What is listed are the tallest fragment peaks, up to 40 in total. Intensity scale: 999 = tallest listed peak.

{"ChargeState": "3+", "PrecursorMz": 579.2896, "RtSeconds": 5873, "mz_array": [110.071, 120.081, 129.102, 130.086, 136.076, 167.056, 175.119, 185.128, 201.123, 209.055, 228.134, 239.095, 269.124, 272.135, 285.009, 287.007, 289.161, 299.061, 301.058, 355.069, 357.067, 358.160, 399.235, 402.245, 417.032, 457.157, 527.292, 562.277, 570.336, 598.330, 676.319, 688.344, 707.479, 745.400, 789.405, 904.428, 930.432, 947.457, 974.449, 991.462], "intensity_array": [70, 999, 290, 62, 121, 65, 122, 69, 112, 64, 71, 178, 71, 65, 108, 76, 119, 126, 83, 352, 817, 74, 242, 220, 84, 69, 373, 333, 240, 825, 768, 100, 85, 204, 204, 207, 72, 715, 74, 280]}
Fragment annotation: 120.081 -> F immonium; 175.119 -> y1; 228.134 -> int(LN); 272.135 -> y2-NH3; 289.161 -> y2; 399.235 -> b3; 402.245 -> y3; 527.292 -> b4; 562.277 -> y4; 570.336 -> a5; 598.330 -> b5; 676.319 -> y5; 745.400 -> b6; 789.405 -> y6; 904.428 -> y7; 930.432 -> b8-NH3; 947.457 -> b8; 991.462 -> y8
Peptide call: RLEQAFSDLNC(cam)LNR - 99%
Intensity explained: 66% | Cleavages seen: 11 of 13 | Stretches of unproven order: R1-E3

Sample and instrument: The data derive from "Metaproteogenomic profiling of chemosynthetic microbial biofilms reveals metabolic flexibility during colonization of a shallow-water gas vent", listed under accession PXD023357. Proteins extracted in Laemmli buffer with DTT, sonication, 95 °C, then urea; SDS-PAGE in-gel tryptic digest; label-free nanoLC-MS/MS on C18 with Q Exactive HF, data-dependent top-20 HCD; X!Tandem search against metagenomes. Sample details: organism: microbial mat metagenome (Epsilon- and Gammaproteobacteria); material: filamentous microbial biofilm; setting: shallow-water marine gas vent, about 3 m depth; extract: total protein, Laemmli buffer and urea, in-gel trypsin digest; method: label-free nanoLC-MS/MS, C18, Q Exactive HF, data-dependent acquisition. The digest was prepared with trypsin.